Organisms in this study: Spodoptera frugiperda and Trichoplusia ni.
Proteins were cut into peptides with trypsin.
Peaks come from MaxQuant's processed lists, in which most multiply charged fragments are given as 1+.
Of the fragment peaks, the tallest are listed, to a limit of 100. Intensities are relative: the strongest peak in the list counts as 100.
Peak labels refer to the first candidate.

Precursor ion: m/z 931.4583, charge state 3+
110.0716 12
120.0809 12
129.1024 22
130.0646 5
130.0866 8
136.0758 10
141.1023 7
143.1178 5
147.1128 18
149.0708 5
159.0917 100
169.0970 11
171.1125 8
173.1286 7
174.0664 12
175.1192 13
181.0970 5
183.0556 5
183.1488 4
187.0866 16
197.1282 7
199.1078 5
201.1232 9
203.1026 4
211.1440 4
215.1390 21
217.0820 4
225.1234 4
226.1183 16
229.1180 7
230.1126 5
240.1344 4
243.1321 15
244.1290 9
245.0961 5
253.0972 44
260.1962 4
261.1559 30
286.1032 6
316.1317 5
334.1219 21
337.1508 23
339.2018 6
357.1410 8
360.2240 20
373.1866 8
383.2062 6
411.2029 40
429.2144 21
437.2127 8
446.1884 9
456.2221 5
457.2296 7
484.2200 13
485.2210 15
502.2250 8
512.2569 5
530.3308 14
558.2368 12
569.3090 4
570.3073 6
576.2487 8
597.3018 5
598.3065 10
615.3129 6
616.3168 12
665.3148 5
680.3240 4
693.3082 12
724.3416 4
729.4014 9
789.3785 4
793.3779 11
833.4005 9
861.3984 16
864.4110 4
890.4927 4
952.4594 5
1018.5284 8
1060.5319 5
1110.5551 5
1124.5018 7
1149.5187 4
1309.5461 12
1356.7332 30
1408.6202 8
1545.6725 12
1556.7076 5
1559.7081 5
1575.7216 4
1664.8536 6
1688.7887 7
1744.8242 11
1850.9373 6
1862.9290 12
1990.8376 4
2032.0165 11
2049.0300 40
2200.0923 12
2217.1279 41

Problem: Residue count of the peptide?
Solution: Residue count: 24.

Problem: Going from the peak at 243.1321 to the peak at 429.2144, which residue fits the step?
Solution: The step is 186.0823; tryptophan (W) has residue mass 186.0793 and matches it.

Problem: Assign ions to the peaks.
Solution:
y1	147.1128
y2	261.1559
y3	360.2240
y5	530.3308
y9	1018.5284
y12	1356.7332
y15	1664.8536
y16	1850.9373
y18	2049.0300
y19(2+)	1060.5319
y20	2217.1279
b2	243.1321
b3	429.2144
b4	576.2487
y1-H2O	129.1024
y1-NH3	130.0866
y2-NH3	244.1290
y18-NH3	2032.0165
y20-NH3	2200.0923
b2-H2O	225.1234
b3-H2O	411.2029
b4-H2O	558.2368
a2	215.1390
internal-PA-CO	141.1023
internal-LG-CO	143.1178
internal-PA	169.0970
internal-LG	171.1125
internal-PT-H2O	181.0970
internal-PT	199.1078
internal-PQ	226.1183
internal-M(+15.99)P	245.0961
internal-M(+15.99)PA	316.1317
internal-WM(+15.99)	334.1219
internal-PQI	339.2018
internal-APTW	456.2221
internal-PTWGNH	693.3082
imm H	110.0716
imm W	159.0917

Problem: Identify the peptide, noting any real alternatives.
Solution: {"EIWM(+15.99)PAPTWGNHPQIC(+57.02)NTLGIVNK": "near certain, 99%"}